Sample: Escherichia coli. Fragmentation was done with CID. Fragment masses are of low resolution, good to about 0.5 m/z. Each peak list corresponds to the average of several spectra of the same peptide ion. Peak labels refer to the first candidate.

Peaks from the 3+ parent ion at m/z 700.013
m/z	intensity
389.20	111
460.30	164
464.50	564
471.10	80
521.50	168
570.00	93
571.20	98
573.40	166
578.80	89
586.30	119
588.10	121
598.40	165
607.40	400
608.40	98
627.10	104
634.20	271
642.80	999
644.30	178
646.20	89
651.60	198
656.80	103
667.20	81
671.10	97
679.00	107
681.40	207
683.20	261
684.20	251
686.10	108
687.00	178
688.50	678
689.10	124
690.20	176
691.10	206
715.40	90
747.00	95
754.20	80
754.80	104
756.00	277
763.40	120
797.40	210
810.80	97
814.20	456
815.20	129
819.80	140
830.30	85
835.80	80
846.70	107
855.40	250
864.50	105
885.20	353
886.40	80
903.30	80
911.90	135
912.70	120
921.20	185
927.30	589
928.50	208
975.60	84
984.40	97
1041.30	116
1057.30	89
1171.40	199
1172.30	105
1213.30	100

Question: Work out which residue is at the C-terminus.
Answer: K, lysine.

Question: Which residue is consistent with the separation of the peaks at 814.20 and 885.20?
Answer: Observed 71.00, residue mass 71.04, matched to alanine (A).

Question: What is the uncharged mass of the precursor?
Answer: Computed: 2097.017 Da. Method: (m/z − 1.00728) × 3.

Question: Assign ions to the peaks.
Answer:
389.20	y(3)+
460.30	y(4)+
573.40	y(5)+
644.30	y(6)+
715.40	y(7)+
830.30	y(8)+
927.30	y(9)+
464.50	y(9)++
1041.30	y(10)+
521.50	y(10)++
578.80	y(11)++
1213.30	y(12)+
607.40	y(12)++
642.80	y(13)++
756.00	y(15)++
835.80	y(16)++
864.50	y(17)++
588.10	b(6)+
814.20	b(8)+
885.20	b(9)+
1057.30	b(11)+
1171.40	b(12)+
586.30	b(12)++
763.40	b(16)++
819.80	b(17)++
911.90	b(19)++
683.20	b(7)-H2O+ or b(14)-H2O++
855.40	b(18)++ or y(17)-H2O++
815.20	b(8)+ isotope
1172.30	b(12)+ isotope

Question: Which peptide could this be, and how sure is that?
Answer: GAQNGC[Carbamidomethyl]IIAGDNPDAALALEK
P(correct): 0.99
Next best: n/a

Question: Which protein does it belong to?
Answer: Carbamoyl phosphate synthase small chain (carA, P0A6F1), residues 126 to 146.

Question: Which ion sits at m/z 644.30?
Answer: Ion y(6)+ is the peak at m/z 644.30: the last 6 residues (ALALEK), charge 1+.

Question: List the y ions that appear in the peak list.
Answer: y3, y4, y5, y6, y7, y8, y9, y10, y11, y12, y13, y15, y16 and y17.